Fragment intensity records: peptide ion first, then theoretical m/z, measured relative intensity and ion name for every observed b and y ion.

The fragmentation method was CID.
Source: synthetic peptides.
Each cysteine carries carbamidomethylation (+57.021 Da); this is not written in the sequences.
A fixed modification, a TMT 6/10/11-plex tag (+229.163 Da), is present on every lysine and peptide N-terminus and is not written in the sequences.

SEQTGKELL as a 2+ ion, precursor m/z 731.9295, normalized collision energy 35
317.2022 [6] (b(1))
394.7576 [1] (y(5)++)
445.2814 [2] (y(6)++)
446.2448 [17] (b(2))
509.3107 [3] (y(7)++)
545.3188 [24] (b(6)++)
573.8320 [5] (y(8)++)
574.3034 [16] (b(3))
609.8401 [100] (b(7)++)
666.3822 [68] (b(8)++)
675.3511 [54] (b(4))
788.5079 [12] (y(5))
889.5556 [16] (y(6))
1017.6142 [14] (y(7))
1089.6305 [2] (b(6))
1146.6567 [7] (y(8))

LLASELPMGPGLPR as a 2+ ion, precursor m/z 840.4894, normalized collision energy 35
272.1717 [5] (y(2))
343.2543 [68] (b(1))
364.1996 [2] (y(7)++)
385.2558 [3] (y(3))
412.7260 [1] (y(8)++)
442.2773 [1] (y(4))
456.3383 [68] (b(2))
527.3754 [56] (b(3))
533.7893 [1] (y(10)++)
539.3300 [13] (y(5))
596.3515 [18] (y(6))
614.4075 [27] (b(4))
669.3659 [1] (y(13)++)
727.3920 [11] (y(7))
743.4501 [100] (b(5))
824.4447 [87] (y(8))
856.5341 [66] (b(6))
937.5288 [38] (y(9))
953.5869 [4] (b(7))
1066.5714 [14] (y(10))
1084.6274 [11] (b(8))
1141.6488 [9] (b(9))
1153.6034 [27] (y(11))
1224.6405 [30] (y(12))
1295.7230 [2] (b(11))
1337.7246 [21] (y(13))
1408.8071 [3] (b(12))
1505.8599 [2] (b(13))

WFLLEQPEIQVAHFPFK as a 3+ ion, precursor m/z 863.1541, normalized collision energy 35
376.2757 [13] (y(1))
384.2363 [2] (y(4)++)
416.2495 [5] (b(1))
452.7657 [4] (y(5)++)
488.2843 [4] (y(6)++)
523.3442 [8] (y(2))
537.8185 [2] (y(7)++)
563.3179 [4] (b(2))
601.8478 [3] (y(8)++)
620.3969 [100] (y(3))
658.3898 [7] (y(9)++)
676.4020 [10] (b(3))
722.9111 [2] (y(10)++)
767.4653 [36] (y(4))
771.4375 [19] (y(11)++)
789.4861 [16] (b(4))
835.4668 [15] (y(12)++)
899.9881 [5] (y(13)++)
904.5242 [20] (y(5))
910.9985 [40] (b(13)++)
918.5287 [12] (b(5))
956.5302 [9] (y(14)++)
975.5613 [15] (y(6))
984.5327 [56] (b(14)++)
1033.0591 [8] (b(15)++)
1046.5873 [39] (b(6))
1074.6298 [6] (y(7))
1086.6063 [9] (y(16)++)
1106.5933 [3] (b(16)++)
1143.6400 [3] (b(7))
1202.6884 [4] (y(8))
1272.6826 [11] (b(8))
1315.7725 [2] (y(9))
1385.7666 [8] (b(9))
1513.8252 [2] (b(10))
1612.8937 [4] (b(11))
1683.9308 [8] (b(12))